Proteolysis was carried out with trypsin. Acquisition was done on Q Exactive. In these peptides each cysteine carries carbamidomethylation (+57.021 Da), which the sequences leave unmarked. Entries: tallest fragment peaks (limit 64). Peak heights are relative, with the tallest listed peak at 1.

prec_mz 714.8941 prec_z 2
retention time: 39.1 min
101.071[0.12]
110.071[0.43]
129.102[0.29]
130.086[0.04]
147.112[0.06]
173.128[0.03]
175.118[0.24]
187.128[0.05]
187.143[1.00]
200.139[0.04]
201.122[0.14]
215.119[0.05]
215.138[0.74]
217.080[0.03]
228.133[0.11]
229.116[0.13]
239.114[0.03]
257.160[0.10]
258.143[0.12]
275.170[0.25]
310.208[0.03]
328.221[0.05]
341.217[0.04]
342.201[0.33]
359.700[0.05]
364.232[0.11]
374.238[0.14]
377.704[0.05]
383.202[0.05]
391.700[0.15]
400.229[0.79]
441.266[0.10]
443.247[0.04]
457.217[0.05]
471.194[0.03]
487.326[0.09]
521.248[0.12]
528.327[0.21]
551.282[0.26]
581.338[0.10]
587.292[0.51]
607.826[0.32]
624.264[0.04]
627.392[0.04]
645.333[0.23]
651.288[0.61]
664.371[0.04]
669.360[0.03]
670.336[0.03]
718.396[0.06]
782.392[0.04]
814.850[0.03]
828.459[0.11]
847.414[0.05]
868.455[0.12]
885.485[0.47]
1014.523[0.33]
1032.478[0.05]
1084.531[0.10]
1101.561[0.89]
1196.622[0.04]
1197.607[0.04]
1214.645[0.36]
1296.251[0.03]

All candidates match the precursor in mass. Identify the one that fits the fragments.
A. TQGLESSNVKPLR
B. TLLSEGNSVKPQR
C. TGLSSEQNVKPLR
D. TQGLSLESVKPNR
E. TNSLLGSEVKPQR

Option B.

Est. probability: 0.99
Explained peaks: a2 (187.143) | y10 (1101.561) | y3 (400.229) | b2 (215.138) | y8 (885.485) | y11 (1214.645) | y9 (1014.523) | y11++ (607.826) | y10++ (551.282) | y1 (175.118) | y4 (528.327) | internal-LS (201.122) | imm. Q (101.071) | y8-NH3 (868.455) | y7 (828.459) | y10-NH3 (1084.531) | b3 (328.221) | y3-NH3 (383.202) | y12++ (664.371) | y5 (627.392) | y8++ (443.247) | y11-NH3 (1197.607) | y11-H2O (1196.622) | internal-LS-CO (173.128) | b3-H2O (310.208) | internal-SE (217.080)
Likely interfering peptide: M[+15.9949]REIVHMQAGQCGNQIGAK [z=3] - y1 (147.112) | y3 (275.170) | b5 (645.333) | b6 (782.392) | y10 (1032.478)